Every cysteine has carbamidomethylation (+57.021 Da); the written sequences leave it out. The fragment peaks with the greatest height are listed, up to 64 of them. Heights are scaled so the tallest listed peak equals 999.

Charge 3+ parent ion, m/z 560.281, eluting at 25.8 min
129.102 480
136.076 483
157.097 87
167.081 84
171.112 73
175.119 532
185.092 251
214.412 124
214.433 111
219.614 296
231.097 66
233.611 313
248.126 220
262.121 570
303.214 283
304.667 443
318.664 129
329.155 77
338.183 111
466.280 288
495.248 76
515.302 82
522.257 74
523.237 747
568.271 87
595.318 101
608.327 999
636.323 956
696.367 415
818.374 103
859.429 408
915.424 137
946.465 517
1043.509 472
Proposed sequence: GRDHGLPSYTEYRK (0.99)
Elemental formula: C73H111N23O23
Backbone bonds with an ion: 10 of 13
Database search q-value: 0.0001
Protein's organism: Dreissena polymorpha
Precursor neutral mass: 1677.821 Da
Fragment matches: y1-H2O (129.102), imm Y (136.076), int(PS-CO) (157.097), int(PS-H2O) (167.081), int(GL) (171.112), int(PS) (185.092), int(TE) (231.097), b4++ (233.611), b5++ (262.121), y2 (303.214), b6++ (318.664), b3 (329.155), y3 (466.280), y8++ (522.257), b5 (523.237), y4 (595.318), a6 (608.327), b6 (636.323), y5 (696.367), y6 (859.429), y7 (946.465), y8 (1043.509)

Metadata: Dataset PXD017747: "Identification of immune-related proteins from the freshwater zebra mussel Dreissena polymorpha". The sample was sourced from Dreissena polymorpha. Cleavage enzyme: trypsin. The data come from Q Exactive HF.